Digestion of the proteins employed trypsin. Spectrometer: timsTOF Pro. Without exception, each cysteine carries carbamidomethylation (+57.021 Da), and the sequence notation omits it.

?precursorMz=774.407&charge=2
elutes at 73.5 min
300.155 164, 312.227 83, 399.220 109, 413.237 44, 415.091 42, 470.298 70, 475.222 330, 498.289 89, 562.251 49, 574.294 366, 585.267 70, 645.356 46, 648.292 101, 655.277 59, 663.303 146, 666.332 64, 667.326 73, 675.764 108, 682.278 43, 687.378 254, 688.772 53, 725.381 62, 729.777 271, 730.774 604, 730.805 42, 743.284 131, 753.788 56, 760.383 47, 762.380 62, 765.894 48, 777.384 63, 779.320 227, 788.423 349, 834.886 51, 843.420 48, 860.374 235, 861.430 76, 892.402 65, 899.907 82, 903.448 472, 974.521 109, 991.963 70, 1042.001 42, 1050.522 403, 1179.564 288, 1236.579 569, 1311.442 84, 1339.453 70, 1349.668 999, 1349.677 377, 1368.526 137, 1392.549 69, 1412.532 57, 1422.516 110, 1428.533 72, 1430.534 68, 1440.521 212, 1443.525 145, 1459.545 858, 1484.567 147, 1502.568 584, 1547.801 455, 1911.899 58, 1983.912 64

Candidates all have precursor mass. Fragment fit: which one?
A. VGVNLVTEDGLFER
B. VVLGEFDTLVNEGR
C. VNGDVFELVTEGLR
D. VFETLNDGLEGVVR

VVLGEFDTLVNEGR, candidate B.

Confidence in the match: 99%
Explained peaks: 475.222 (y(4)+); 574.294 (y(5)+); 687.378 (y(6)+); 788.423 (y(7)+); 903.448 (y(8)+); 1050.522 (y(9)+); 1179.564 (y(10)+); 1236.579 (y(11)+); 1349.668 (y(12)+); 312.227 (b(3)+); 498.289 (b(5)+); 645.356 (b(6)+); 760.383 (b(7)+); 861.430 (b(8)+); 974.521 (b(9)+); 666.332 (y(12)-H2O++); 843.420 (b(8)-H2O+); 470.298 (a(5)+); 765.894 (parent-NH3++); 1547.801 (parent+); 300.155 (internal-LGE); 399.220 (internal-VLGE)